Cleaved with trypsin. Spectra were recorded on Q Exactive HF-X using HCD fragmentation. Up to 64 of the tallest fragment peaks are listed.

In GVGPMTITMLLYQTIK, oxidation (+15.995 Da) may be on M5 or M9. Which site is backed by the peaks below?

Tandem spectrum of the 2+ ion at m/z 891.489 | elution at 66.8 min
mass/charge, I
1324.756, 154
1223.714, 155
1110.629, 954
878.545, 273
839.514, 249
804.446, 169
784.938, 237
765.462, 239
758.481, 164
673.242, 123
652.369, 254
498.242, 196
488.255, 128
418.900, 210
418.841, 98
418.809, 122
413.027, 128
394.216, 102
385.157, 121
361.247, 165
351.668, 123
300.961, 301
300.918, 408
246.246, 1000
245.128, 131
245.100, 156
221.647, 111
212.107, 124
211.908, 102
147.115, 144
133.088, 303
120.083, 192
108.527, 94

Modification site M5, peptide GVGPM(ox)TITMLLYQTIK. y9 at 1110.629, y10 at 1223.714 and y11 at 1324.756 will fit M5 but will not fit M9.

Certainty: confident, 99%
Fragment annotation:
147.115 → y1
361.247 → y3
652.369 → y5
765.462 → y6
784.938 → y13++
804.446 → y14-H2O++
878.545 → y7
1110.629 → y9
1223.714 → y10
1324.756 → y11